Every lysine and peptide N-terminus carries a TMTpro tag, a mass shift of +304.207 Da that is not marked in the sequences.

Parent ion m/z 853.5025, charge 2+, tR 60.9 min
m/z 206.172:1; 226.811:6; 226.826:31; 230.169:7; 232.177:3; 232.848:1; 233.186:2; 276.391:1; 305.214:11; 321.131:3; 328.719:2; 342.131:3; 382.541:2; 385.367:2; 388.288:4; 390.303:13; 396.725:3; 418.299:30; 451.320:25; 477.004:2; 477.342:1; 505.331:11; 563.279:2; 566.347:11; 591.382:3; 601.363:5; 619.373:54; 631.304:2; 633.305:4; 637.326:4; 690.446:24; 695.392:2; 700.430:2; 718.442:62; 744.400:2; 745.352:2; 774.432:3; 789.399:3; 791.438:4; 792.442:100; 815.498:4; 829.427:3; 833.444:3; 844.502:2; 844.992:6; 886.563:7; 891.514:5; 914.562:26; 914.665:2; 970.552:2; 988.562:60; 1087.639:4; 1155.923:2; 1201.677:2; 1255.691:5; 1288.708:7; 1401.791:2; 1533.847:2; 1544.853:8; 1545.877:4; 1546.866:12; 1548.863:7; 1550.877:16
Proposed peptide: ISNVPVPEDK
Conf.: confident, 99%
Share of listed intensity explained: 76%
Fragment assignments: 305.214 (cleaved tag); 342.131 (internal PED); 390.303 (a1); 418.299 (b1); 451.320 (y1); 505.331 (b2); 566.347 (y2); 591.382 (a3); 601.363 (b3-H2O); 619.373 (b3); 690.446 (a4); 695.392 (y3); 700.430 (b4-H2O); 718.442 (b4); 774.432 (y4-H2O); 792.442 (y4); 815.498 (b5); 844.502 (parent-H2O++); 844.992 (parent-NH3++); 886.563 (a6); 891.514 (y5); 914.562 (b6); 970.552 (y6-H2O); 988.562 (y6); 1087.639 (y7); 1201.677 (y8); 1255.691 (b9); 1288.708 (y9)

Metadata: Proteins were subjected to digestion with trypsin. Instrument | Orbitrap Fusion Lumos.